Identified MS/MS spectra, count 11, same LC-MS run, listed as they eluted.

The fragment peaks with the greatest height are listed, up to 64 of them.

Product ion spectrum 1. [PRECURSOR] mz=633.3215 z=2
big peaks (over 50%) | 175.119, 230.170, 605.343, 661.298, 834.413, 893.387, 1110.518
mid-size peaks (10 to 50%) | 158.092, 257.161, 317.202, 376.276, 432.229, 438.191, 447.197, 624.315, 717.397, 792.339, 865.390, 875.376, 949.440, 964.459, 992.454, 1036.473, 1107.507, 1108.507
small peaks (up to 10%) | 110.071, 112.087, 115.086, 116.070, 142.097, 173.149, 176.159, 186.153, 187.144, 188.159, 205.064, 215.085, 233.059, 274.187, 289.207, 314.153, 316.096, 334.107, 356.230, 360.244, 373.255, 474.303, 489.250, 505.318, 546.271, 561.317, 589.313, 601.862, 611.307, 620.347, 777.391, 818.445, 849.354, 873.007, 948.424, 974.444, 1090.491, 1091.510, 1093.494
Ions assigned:
112.087,imm R-NH3
158.092,y1-NH3
175.119,y1
230.170,intact tag
257.161,y2-NH3
274.187,y2
289.207,a1
317.202,b1
356.230,y3-NH3
373.255,y3
432.229,b2
474.303,y4
489.250,b3
546.271,b4
605.343,y5
624.315,p-H2O^2
661.298,b5
777.391,y7
792.339,b6
834.413,y8
865.390,a7
875.376,b7-H2O
893.387,b7
949.440,y9
964.459,a8
974.444,b8-H2O
992.454,b8
Possible sequences:
1. [+229.1629]-SDGGDMTVVR, 99%
Mass error: +0.0 ppm; Intensity explained: 66%

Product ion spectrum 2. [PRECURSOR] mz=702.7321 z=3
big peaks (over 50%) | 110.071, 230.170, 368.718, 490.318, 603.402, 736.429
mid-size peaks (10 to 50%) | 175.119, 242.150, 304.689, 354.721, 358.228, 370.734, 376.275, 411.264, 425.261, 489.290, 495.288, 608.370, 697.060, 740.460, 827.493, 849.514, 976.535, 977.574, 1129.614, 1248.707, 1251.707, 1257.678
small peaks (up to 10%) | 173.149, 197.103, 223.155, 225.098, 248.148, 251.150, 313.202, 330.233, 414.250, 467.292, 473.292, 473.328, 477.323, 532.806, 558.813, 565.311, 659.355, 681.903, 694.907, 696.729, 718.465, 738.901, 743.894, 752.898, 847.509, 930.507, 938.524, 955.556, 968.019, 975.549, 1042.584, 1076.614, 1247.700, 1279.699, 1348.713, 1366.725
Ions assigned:
110.071,imm H
197.103,internal SH-CO
223.155,internal HL-CO
225.098,internal SH
230.170,intact tag
242.150,internal LQ
248.148,b2^2
251.150,internal HL
304.689,b3^2
330.233,a1
358.228,b1
368.718,b4^2
370.734,y4^2
376.275,y1
414.250,y5^2
425.261,b5^2
467.292,a2
473.292,y2-NH3
489.290,b6^2
490.318,y2
495.288,b2
532.806,b7^2
565.311,y8^2
603.402,y3
608.370,b3
696.729,p-H2O^3
697.060,p-NH3^3
736.429,b4
740.460,y4
827.493,y5
849.514,b5
938.524,y6-NH3
955.556,y6
977.574,b6
1042.584,y7
1129.614,y8
1251.707,a9
1257.678,y9
1279.699,b9
1348.713,b10-H2O
1366.725,b10
Possible sequences:
1. [+229.1629]-QHLQIQSSQSHLNK[+229.1629], 99%
Mass error: -0.1 ppm; Intensity explained: 84%

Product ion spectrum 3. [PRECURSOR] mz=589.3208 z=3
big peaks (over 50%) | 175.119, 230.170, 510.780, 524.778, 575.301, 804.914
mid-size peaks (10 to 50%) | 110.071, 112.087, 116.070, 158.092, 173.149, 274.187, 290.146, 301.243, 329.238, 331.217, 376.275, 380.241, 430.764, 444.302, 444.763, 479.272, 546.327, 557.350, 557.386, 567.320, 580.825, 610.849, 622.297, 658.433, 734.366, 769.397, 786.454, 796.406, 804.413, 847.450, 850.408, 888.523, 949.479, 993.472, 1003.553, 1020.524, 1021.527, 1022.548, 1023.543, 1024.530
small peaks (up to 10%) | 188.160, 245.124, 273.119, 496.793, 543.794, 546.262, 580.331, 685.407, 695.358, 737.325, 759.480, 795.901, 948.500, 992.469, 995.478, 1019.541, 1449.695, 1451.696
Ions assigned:
112.087,imm R-NH3
158.092,y1-NH3
175.119,y1
230.170,intact tag
496.793,b4^2
546.262,y5
546.327,b5^2
610.849,b6^2
695.358,y10^2
Possible sequences:
1. [+229.1629]-FEEK[+229.1629]VEQGGER, 90%
Mass error: -0.4 ppm; Intensity explained: 19%
Further peaks fit a co-eluting peptide: [+229.1629]-VIDGATMSR (2+, m/z 589.82): b3 557.350, y6 622.297, b5 685.407, y7 737.325, b6 786.454, y8 850.408

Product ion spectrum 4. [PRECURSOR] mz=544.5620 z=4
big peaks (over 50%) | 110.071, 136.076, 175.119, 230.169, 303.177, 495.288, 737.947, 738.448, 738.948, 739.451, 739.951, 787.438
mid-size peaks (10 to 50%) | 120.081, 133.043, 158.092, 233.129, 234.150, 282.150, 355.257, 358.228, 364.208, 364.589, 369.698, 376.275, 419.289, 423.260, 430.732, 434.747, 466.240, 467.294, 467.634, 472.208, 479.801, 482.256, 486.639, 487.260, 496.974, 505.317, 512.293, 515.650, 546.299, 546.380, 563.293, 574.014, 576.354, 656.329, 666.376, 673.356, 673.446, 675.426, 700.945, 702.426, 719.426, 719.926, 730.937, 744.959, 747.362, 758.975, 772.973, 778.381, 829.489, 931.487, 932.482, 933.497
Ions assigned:
110.071,imm H
158.092,y1-NH3
175.119,y1
230.169,intact tag
369.698,y6^2
419.289,b3^2
512.293,y4
719.426,b9^2
719.926,b9^2 iso1
Possible sequences:
1. [+229.1629]-LK[+229.1629]HVESIGDPEHISR, 90%
Mass error: -1.1 ppm; Intensity explained: 19%

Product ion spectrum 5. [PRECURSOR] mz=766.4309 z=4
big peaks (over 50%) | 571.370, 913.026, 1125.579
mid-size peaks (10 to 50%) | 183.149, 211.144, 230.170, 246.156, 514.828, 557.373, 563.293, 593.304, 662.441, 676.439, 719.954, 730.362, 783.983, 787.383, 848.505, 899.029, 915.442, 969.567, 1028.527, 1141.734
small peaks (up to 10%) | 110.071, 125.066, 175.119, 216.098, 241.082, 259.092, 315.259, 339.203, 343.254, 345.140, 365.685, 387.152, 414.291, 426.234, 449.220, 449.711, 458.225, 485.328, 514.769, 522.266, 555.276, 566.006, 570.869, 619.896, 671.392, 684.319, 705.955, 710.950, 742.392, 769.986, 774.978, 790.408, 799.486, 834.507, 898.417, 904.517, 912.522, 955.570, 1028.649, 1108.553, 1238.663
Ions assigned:
110.071,imm H
175.119,y1
183.149,internal IP-CO
211.144,internal IP
216.098,internal SQ
230.170,intact tag
241.082,internal EE-H2O
246.156,y2
259.092,internal EE
315.259,a1
339.203,internal PLQ
343.254,b1
345.140,internal SQE
365.685,y6^2
387.152,internal QEE
414.291,b2
426.234,internal PLSQ
449.220,y8-H2O^2
449.711,y8-NH3^2
458.225,y8^2
485.328,b3
514.769,y9^2
514.828,b6^2
522.266,y4
555.276,internal PLSQE
563.293,y10^2
571.370,b7^2
593.304,y5
619.896,b8^2
671.392,b5
676.439,b9^2
684.319,internal PLSQEE
710.950,b10-H2O^2
719.954,b10^2
730.362,y6
774.978,b11-H2O^2
783.983,b11^2
787.383,y7
848.505,b12^2
898.417,y8-NH3
904.517,b13-NH3^2
913.026,b13^2
915.442,y8
969.567,b14^2
1028.527,y9
1028.649,b6
1108.553,y10-NH3
1125.579,y10
1141.734,b7
1238.663,y11
Possible sequences:
1. [+229.1629]-IAAGEK[+229.1629]IPLSQEEIPLQGHAFEAR, 99%
Mass error: -0.7 ppm; Intensity explained: 89%

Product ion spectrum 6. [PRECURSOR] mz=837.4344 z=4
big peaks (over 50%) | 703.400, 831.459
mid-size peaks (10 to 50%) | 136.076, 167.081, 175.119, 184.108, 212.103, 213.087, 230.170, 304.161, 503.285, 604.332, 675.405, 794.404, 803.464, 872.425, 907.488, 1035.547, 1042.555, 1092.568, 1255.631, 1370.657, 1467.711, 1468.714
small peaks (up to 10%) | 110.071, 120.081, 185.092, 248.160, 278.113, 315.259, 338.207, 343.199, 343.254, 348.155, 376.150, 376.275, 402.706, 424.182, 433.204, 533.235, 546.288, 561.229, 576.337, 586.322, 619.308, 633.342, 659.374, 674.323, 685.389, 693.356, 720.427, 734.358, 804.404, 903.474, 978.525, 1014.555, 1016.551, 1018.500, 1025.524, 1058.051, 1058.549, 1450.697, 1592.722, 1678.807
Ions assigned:
175.119,y1
230.170,intact tag
633.342,b4
674.323,y5
804.404,b6
872.425,y7
903.474,b7
1016.551,b15^2
1018.500,b8
1058.051,y17^2
1058.549,y17^2 iso1
Possible sequences:
1. [+229.1629]-TSNTNGVDTILDK[+229.1629]VDGVSAEPTPESWR, 90%
Mass error: -0.3 ppm; Intensity explained: 9%

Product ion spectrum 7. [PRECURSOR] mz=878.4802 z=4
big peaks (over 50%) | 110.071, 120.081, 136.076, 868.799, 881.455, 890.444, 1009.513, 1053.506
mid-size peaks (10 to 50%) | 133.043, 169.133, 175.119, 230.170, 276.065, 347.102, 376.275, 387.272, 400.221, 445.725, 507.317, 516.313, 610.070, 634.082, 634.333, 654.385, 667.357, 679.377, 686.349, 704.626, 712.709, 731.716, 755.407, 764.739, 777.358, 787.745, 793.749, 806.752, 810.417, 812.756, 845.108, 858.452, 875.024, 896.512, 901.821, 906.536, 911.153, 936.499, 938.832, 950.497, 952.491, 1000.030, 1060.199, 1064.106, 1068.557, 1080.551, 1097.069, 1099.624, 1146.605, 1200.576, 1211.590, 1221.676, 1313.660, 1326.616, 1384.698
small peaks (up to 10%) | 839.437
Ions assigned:
110.071,imm H
120.081,imm F
133.043,imm C(cam)
136.076,imm Y
230.170,intact tag
376.275,y1
507.317,y2
654.385,y3
777.358,b4
875.024,y11^2
890.444,b5
896.512,y5
1053.506,b6
1064.106,y15^2
1099.624,y16^2
1200.576,b7
1221.676,y8
1313.660,b8
1384.698,b9
Possible sequences:
1. [+229.1629]-VQC[+57.0215]C[+57.0215]LYFIAPSGHGLK[+229.1629]PLDIEFMK[+229.1629], 99%
Mass error: +2.0 ppm; Intensity explained: 38%
Further peaks fit a co-eluting peptide: [+229.1629]-IRDEDK[+229.1629]ESTFGYVHGVSGPVVTAC[+57.0215]DMAGAAMYELVR (5+, m/z 878.64): y1 175.119, y3 387.272, y4 516.313, y5 679.377, y6 810.417, b5 858.452, y7 881.455, y8 952.491, y9 1009.513, y10 1080.551, y11 1211.590, y12 1326.616

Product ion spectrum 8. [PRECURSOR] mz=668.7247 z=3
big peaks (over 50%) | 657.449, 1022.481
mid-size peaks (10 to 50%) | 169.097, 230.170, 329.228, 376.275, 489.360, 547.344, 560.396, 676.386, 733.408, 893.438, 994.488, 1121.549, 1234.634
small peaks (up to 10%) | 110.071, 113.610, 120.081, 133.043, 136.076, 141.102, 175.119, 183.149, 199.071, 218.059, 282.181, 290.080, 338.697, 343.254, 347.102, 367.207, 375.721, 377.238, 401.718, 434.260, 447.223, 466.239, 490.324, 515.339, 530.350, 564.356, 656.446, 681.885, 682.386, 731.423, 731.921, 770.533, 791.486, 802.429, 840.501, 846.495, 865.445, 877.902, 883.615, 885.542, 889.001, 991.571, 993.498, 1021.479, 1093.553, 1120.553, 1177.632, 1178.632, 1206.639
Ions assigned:
120.081,imm F
133.043,imm C(cam)
141.102,internal PA-CO
169.097,internal PA
218.059,internal GC[+57.0215]
230.170,intact tag
282.181,internal IPA
290.080,internal C[+57.0215]E
329.228,y4^2
347.102,internal EGC[+57.0215]
376.275,y1
377.238,b1
434.260,b2
489.360,y2
547.344,b3
560.396,y3
657.449,y4
676.386,b4
733.408,b5
770.533,y5
865.445,a6
883.615,y6
893.438,b6
994.488,a7
1022.481,b7
1093.553,a8
1121.549,b8
1206.639,a9
1234.634,b9
Possible sequences:
1. [+229.1629]-FGLEGC[+57.0215]EVLIPALK[+229.1629], 99%
Mass error: -0.4 ppm; Intensity explained: 80%

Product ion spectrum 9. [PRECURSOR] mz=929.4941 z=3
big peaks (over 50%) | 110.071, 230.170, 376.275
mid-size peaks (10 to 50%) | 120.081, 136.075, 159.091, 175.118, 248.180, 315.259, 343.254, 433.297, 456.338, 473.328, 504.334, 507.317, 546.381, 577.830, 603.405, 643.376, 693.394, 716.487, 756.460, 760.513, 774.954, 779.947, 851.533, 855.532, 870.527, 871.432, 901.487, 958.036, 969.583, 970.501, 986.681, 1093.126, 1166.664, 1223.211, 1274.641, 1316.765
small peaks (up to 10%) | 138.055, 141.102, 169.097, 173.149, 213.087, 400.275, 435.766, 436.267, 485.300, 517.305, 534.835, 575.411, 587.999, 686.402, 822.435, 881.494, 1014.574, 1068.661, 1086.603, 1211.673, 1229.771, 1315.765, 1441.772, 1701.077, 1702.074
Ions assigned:
159.091,imm W
230.170,intact tag
376.275,y1
400.275,b2
507.317,y2
643.376,b4
693.394,y3
756.460,b5
822.435,y4
855.532,b6
1211.673,b10
1274.641,y9
Possible sequences:
1. [+229.1629]-GLWGLVNNAGISTPSGPNEWMK[+229.1629], 98%
Mass error: -0.8 ppm; Intensity explained: 27%

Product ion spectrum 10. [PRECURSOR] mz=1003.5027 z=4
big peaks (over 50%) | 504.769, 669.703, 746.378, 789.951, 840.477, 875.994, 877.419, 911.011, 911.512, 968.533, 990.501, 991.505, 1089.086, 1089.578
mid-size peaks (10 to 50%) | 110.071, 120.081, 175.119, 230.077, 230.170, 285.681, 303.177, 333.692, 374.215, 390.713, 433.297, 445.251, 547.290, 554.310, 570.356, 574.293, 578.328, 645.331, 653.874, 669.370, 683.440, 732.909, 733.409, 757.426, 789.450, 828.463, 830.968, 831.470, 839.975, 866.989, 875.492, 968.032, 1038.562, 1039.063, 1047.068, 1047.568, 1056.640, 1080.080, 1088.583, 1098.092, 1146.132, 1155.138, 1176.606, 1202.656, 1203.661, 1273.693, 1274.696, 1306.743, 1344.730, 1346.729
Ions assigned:
110.071,imm H
120.081,imm F
230.170,intact tag
285.681,y3^2
433.297,y2
547.290,b2
570.356,y3
683.440,y4
757.426,b4
828.463,b5
1056.640,y7
1176.606,b9
Possible sequences:
1. [+229.1629]-MWPLAFGSGVGLGMAYSNC[+57.0215]QHDFQAPYLLHGK[+229.1629], 90%
Mass error: -0.5 ppm; Intensity explained: 14%

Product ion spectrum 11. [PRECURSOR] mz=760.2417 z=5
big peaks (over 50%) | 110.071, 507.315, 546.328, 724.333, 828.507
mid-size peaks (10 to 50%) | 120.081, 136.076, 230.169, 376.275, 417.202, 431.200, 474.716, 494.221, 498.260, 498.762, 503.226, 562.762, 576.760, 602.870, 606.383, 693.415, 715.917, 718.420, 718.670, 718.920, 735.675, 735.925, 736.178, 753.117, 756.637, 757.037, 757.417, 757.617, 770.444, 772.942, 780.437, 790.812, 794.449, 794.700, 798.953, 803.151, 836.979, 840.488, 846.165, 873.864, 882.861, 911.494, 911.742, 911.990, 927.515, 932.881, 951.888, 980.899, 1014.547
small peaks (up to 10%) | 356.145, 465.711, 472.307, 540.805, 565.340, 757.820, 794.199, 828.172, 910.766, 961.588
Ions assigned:
110.071,imm H
120.081,imm F
136.076,imm Y
230.169,intact tag
356.145,internal PEE
376.275,y1
472.307,b2-H2O
507.315,y2
546.328,b5^2
602.870,b6^2
606.383,y3
693.415,y4
715.917,b8^2
753.117,b13^3
756.637,p-H2O^5
780.437,b9^2
790.812,b14^3
828.507,b15^3
836.979,b10^2
840.488,y5
882.861,b16^3
927.515,y6
1014.547,y7
Possible sequences:
1. [+229.1629]-FLEK[+229.1629]DIPEEILNK[+229.1629]ILYHSSFSVMK[+229.1629], 99%
Mass error: +1.6 ppm; Intensity explained: 51%

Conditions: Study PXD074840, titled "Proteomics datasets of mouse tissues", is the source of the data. The analysed material came from Mus musculus. enzyme=trypsin. Measured on Orbitrap Exploris 240 (HCD).